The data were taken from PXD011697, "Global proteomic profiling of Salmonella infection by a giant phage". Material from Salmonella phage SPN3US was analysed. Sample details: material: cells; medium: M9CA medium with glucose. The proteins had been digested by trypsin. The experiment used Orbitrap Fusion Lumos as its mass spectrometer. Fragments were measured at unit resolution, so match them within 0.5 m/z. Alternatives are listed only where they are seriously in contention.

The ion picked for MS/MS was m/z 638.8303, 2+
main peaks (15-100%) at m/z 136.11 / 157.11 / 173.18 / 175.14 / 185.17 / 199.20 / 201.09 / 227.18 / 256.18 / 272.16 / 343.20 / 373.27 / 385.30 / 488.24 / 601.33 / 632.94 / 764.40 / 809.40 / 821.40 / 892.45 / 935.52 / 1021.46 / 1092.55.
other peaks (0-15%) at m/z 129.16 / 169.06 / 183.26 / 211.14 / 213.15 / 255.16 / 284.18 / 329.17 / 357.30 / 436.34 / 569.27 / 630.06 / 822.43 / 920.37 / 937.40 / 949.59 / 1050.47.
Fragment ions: 175.14 y1 +R | 272.16 y2 +P | 373.27 y3 +T | 488.24 y4 +D | 601.33 y5 +L | 764.40 y6 +Y | 821.40 y7 +G | 892.45 y8 +A | 1021.46 y9 +E | 1092.55 y10 +A | 185.17 b2 +AL | 256.18 b3 +A | 385.30 b4 +E | 255.16 y2-17 | 157.11 a2 | 357.30 a4 | 630.06 parent-18^2+ | 136.11 immonium Y | 822.43 y7 iso1
Best candidate: ALAEAGYLDTPR (near certain, 99%)
Elemental formula: C56H89N15O19
Mass error: +0.1 ppm
Bond coverage: 10 of 11
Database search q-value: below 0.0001
Neutral mass: 1275.646 Da
Stretches of unproven order: A1-L2